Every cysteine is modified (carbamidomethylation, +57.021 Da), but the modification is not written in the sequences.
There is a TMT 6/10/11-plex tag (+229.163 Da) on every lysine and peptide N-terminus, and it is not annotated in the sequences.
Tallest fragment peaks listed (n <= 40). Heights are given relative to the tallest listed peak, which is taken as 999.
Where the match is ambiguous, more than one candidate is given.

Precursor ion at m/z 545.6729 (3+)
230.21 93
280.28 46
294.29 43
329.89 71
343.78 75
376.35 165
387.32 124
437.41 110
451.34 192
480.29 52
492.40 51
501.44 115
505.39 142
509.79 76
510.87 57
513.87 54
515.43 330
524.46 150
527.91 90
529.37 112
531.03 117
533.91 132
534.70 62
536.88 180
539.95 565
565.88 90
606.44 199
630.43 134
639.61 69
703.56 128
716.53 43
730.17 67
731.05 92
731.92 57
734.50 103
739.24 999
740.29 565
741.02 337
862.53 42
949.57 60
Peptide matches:
1. KVSQQTEK | 99%
PTMs: only the fixed ones | Formula: C63[13C]12H130N15[15N]3O21 | Calculated monoisotopic mass: 1633.9972 Da | Matched intensity: 37% | Cleavages seen: 7 of 7 | Organism: Homo sapiens | Precursor neutral mass: 1633.997 Da | Order taken from the database: none
Interpreted peaks:
294.29 b1++
343.78 b2++
376.35 y1
387.32 b3++
451.34 b4++
505.39 y2
515.43 b5++
539.95 precursor-H2O+++
565.88 b6++
606.44 y3
630.43 b7++
716.53 y4-H2O
734.50 y4
862.53 y5
949.57 y6

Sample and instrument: The sample comes from Homo sapiens. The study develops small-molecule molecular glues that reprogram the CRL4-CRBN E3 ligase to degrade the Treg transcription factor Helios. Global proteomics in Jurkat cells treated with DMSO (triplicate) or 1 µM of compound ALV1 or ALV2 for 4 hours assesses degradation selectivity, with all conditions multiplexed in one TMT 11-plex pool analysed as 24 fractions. The sample was digested using trypsin. The measurements used Orbitrap Fusion Lumos as the mass spectrometer and CID for fragmentation. Fragment m/z values are accurate only to about 0.5.